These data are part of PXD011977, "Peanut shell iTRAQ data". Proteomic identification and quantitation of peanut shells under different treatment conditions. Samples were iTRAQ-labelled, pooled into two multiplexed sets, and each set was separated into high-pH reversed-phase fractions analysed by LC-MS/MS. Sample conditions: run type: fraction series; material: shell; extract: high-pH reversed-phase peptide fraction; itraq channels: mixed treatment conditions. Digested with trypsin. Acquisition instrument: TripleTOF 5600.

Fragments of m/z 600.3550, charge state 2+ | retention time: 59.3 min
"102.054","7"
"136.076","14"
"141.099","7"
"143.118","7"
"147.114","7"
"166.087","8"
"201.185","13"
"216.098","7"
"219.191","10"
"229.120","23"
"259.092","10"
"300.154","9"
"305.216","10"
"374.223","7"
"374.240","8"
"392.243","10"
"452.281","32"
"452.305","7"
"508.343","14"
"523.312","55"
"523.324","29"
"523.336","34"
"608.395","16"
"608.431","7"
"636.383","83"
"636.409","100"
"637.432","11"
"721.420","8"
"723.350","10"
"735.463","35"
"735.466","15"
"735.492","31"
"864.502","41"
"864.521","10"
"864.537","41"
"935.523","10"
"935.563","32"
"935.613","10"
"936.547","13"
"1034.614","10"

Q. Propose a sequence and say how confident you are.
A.
1. [+304.2054]-FAIVEAVF	0.99

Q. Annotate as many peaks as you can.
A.
m/z 166.087: y1+
m/z 452.281: b1+
m/z 523.324: b2+
m/z 636.409: b3+
m/z 735.466: b4+
m/z 864.521: b5+
m/z 935.563: b6+
m/z 1034.614: b7+
m/z 305.216: cleaved tag

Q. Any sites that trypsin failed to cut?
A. Missed sites: 0.

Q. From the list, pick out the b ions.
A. b1, b2, b3, b4, b5, b6 and b7.